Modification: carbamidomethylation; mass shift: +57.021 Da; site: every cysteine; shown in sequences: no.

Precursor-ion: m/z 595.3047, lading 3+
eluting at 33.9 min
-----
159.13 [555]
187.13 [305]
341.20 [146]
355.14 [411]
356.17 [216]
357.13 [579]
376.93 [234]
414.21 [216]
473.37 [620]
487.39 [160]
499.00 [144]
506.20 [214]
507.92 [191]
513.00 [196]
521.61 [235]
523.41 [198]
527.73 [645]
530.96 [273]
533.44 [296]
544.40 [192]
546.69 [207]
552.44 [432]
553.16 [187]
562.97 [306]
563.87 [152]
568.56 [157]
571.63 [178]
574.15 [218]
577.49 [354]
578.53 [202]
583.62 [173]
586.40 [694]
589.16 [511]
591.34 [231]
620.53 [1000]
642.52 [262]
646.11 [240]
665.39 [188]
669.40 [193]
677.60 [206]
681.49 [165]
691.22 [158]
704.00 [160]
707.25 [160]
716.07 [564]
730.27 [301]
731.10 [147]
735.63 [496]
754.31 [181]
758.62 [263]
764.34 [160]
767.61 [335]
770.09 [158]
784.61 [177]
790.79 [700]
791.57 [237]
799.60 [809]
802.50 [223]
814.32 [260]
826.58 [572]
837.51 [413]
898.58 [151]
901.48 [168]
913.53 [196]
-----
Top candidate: SVQDDPKIVHSM[Oxidation]NVAK (prob. 99%)
Modified residues: oxidation on M12
Formula: C75H126N22O26S
Precursor mass error: -0.7 ppm
Intensity explained: 24%
Cleavages seen: 8 of 15
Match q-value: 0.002
Protein's organism: Pogona vitticeps
Neutral mass: 1782.892 Da
Order not fixed by the main ion series: S1-V2, P6-K7, S11-M12, N13-K16
Matched peaks:
-----
159.13 [555] a2
187.13 [305] b2
341.20 [146] n/a
355.14 [411] n/a
356.17 [216] n/a
357.13 [579] n/a
376.93 [234] n/a
414.21 [216] y4-NH3 or y11^3+
473.37 [620] n/a
487.39 [160] n/a
499.00 [144] n/a
506.20 [214] n/a
507.92 [191] y9^2+
513.00 [196] n/a
521.61 [235] n/a
523.41 [198] n/a
527.73 [645] n/a
530.96 [273] n/a
533.44 [296] y14^3+
544.40 [192] n/a
546.69 [207] n/a
552.44 [432] n/a
553.16 [187] n/a
562.97 [306] n/a
563.87 [152] n/a
568.56 [157] n/a
571.63 [178] n/a
574.15 [218] n/a
577.49 [354] n/a
578.53 [202] n/a
583.62 [173] n/a
586.40 [694] n/a
589.16 [511] n/a
591.34 [231] n/a
620.53 [1000] y11^2+
642.52 [262] n/a
646.11 [240] n/a
665.39 [188] y6
669.40 [193] n/a
677.60 [206] b12^2+
681.49 [165] n/a
691.22 [158] n/a
704.00 [160] n/a
707.25 [160] n/a
716.07 [564] n/a
730.27 [301] n/a
731.10 [147] n/a
735.63 [496] y13^2+
754.31 [181] n/a
758.62 [263] n/a
764.34 [160] n/a
767.61 [335] n/a
770.09 [158] n/a
784.61 [177] n/a
790.79 [700] n/a
791.57 [237] n/a
799.60 [809] y14^2+
802.50 [223] y7
814.32 [260] n/a
826.58 [572] n/a
837.51 [413] n/a
898.58 [151] n/a
901.48 [168] y8
913.53 [196] n/a
-----

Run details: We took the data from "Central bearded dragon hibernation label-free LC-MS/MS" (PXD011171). The sample material stems from Pogona vitticeps. Enzyme: trypsin. Acquisition was done on Orbitrap Fusion Lumos. Fragment tolerance: 0.5 m/z.